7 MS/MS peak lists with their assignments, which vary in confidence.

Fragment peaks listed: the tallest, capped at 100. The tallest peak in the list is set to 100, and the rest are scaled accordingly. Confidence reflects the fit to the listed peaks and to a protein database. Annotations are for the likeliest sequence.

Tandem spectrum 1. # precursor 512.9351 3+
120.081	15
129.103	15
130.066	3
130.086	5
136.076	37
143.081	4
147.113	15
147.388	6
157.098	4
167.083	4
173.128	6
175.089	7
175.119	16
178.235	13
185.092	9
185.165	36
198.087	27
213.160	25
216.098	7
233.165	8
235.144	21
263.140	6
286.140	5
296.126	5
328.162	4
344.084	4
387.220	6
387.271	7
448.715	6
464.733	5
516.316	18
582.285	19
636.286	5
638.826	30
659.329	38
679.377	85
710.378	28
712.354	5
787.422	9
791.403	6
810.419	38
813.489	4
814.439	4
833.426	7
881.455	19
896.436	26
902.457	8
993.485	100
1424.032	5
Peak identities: 147.113 is y1 +K, 896.436 is y8, 448.715 is y8(2+), 993.485 is y9 +P, 712.354 is y13(2+), 213.160 is b2 +LV, 129.103 is y1-18, 130.086 is y1-17, 185.165 is a2
Likeliest peptide: LVISMPPATPHMDK - 90%

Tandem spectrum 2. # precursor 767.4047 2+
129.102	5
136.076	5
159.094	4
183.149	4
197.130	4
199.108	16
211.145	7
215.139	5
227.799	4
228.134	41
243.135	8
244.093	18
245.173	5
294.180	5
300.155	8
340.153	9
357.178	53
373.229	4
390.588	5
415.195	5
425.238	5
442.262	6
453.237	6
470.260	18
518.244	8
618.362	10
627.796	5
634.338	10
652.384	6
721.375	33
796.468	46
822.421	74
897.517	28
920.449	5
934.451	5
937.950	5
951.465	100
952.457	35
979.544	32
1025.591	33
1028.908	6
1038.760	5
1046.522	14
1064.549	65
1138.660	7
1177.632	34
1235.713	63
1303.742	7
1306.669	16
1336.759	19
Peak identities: no assignments
Likeliest peptide: no confident match

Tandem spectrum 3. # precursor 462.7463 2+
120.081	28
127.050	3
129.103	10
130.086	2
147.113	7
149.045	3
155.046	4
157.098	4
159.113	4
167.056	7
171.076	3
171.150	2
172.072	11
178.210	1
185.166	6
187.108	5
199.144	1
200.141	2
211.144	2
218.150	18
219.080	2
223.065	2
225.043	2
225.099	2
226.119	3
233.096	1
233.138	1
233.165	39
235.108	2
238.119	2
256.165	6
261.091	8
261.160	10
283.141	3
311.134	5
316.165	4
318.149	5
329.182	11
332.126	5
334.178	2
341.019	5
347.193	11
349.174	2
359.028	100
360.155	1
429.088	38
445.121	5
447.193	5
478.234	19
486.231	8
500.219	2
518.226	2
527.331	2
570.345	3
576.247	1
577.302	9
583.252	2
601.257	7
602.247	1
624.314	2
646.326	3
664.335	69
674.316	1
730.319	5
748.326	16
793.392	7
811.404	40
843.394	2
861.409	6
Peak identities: 147.113 is y1 +K, 218.150 is y2 +A, 347.193 is y3 +E, 478.234 is y4 +M, 577.302 is y5 +V, 664.335 is y6 +S, 811.404 is y7 +F, 261.160 is b2 +IF, 129.103 is y1-18, 130.086 is y1-17, 200.141 is y2-18, 329.182 is y3-18, 646.326 is y6-18, 793.392 is y7-18, 233.165 is a2, 159.113 is internal SV-28, 187.108 is internal SV, 233.096 is internal ME-28, 235.108 is internal FS, 261.091 is internal ME, 316.165 is internal FSV-18, 318.149 is internal SVM, 332.126 is internal MEA, 334.178 is internal FSV, 447.193 is internal SVME, 120.081 is immonium F
Likeliest peptide: IFSVMEAK - 99%

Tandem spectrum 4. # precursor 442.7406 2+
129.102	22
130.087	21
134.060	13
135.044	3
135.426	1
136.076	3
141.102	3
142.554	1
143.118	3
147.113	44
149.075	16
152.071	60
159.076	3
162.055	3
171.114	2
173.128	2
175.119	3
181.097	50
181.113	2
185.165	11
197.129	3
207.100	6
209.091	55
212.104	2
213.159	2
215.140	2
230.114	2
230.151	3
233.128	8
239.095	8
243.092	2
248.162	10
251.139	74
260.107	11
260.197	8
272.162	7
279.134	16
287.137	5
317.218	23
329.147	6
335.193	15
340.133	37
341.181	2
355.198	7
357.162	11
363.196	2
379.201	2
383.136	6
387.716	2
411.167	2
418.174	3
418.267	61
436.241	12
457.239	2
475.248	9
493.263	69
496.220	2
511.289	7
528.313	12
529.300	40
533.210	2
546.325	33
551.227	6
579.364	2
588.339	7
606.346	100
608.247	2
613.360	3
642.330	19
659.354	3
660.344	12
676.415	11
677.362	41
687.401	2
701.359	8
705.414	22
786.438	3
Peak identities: no assignments
Likeliest peptide: not identified

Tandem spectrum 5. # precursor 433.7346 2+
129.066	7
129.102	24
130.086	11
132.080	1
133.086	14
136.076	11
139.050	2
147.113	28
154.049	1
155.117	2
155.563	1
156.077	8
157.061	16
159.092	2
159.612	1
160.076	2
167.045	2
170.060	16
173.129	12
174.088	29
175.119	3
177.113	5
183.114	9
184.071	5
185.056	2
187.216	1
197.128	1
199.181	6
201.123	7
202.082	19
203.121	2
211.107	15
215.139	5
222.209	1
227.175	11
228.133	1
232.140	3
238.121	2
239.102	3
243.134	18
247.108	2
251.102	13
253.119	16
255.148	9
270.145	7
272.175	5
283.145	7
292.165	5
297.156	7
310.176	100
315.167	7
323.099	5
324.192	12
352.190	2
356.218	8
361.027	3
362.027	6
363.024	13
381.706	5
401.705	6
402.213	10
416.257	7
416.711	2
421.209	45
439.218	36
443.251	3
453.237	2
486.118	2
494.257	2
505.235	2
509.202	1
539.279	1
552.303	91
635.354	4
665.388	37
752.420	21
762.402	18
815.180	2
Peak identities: 147.113 is y1 +K, 310.176 is y2 +Y, 439.218 is y3 +E, 552.303 is y4 +L, 665.388 is y5 +L, 752.420 is y6 +S, 202.082 is b2 +NS, 315.167 is b3 +L, 129.102 is y1-18, 130.086 is y1-17, 292.165 is y2-18, 421.209 is y3-18, 324.192 is y5-18(2+), 184.071 is b2-18, 185.056 is b2-17, 297.156 is b3-18, 539.279 is b5-18, 174.088 is a2, 173.129 is internal SL-28, 183.114 is internal SL-18, 199.181 is internal LL-28, 201.123 is internal SL, 215.139 is internal LE-28, 227.175 is internal LL, 243.134 is internal LE, 356.218 is internal LLE, 443.251 is internal SLLE, 136.076 is immonium Y
Likeliest peptide: NSLLEYK - 50% / NSLIEYK - 50%
The I/L forms fit the peaks equally well.

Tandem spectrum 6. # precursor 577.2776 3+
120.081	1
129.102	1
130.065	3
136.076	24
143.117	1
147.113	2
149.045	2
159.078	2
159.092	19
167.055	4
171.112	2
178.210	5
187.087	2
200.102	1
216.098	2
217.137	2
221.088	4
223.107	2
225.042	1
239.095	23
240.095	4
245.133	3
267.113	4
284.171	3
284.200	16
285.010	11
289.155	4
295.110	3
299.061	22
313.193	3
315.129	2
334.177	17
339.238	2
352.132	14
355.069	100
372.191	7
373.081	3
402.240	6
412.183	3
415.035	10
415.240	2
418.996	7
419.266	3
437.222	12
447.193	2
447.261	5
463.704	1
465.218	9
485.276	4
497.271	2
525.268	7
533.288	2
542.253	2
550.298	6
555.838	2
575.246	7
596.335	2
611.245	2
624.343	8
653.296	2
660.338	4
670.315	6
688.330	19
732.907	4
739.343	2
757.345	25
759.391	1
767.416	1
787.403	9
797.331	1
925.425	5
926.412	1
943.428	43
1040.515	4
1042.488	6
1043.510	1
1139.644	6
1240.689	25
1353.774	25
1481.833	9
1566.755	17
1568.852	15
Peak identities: no assignments
Likeliest peptide: none found

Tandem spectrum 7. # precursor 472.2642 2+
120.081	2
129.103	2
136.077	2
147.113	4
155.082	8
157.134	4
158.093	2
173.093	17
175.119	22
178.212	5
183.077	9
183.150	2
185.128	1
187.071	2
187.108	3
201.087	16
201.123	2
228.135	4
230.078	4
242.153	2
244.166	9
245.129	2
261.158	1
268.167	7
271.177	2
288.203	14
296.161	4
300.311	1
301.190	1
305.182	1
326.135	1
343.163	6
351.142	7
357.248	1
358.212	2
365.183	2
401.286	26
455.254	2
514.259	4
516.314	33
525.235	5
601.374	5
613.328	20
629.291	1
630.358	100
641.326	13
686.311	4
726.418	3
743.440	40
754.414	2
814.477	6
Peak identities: 175.119 is y1 +R, 288.203 is y2 +I, 401.286 is y3 +I, 516.314 is y4 +D, 630.358 is y5 +N, 743.440 is y6 +I, 814.477 is y7 +A, 201.087 is b2 +EA, 158.093 is y1-17, 271.177 is y2-17, 613.328 is y5-17, 726.418 is y6-17, 183.077 is b2-18, 296.161 is b3-18, 525.235 is b5-18, 173.093 is a2, 157.134 is internal AI-28, 185.128 is internal AI, 228.135 is internal IN, 230.078 is internal ND, 343.163 is internal IND
Likeliest peptide: EAINDIIR - 99%

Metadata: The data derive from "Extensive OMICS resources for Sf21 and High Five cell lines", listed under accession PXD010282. Organisms in this study: Spodoptera frugiperda and Trichoplusia ni. Enzyme: trypsin. Note that fragments of known charge are reported as if singly charged.